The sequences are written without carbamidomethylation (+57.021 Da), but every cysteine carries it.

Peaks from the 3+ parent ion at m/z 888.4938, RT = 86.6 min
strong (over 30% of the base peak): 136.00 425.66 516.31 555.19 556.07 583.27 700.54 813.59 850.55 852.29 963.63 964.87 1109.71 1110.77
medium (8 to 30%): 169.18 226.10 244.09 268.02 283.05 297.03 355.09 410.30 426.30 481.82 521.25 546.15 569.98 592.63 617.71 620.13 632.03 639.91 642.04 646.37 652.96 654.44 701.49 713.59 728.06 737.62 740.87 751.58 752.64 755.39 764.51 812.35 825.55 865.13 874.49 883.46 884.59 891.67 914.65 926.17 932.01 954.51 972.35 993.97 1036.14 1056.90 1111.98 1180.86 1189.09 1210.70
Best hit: RQGQIPAVIYGGN[Deamidated]QAPQAIAIDLIR
Confidence in the match: 0.65
Other contenders: RQGQIPAVIYGGNQ[Deamidated]APQAIAIDLIR (0.25); RQGQIPAVIYGGNQAPQ[Deamidated]AIAIDLIR (0.05)
Source protein: Large ribosomal subunit protein bL25 (rplY, A9W5L4)
Position in protein: 25-49
Observed mass: 2662.460 Da
Peak assignments under the best match: imm(Y) 136.00, b8^2+ 425.66, y4 516.31, b5 583.27, b11^2+ 592.63, y6 700.54, y6 13C 701.49, y14^2+ 740.87, b7 751.58, y7 813.59, b8 850.55, y8 884.59, b18^2+ 926.17, b9 963.63, y10 1109.71, y10 13C 1110.77, y11 1180.86

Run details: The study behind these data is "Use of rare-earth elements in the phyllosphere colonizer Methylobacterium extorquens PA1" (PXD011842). Taxon: Methylorubrum extorquens PA1. Recorded for this sample: strain: PA1; material: bacterial cells. Protease: trypsin. Spectra were recorded on Orbitrap Fusion using HCD fragmentation. Fragment masses are of low resolution, good to about 0.5 m/z.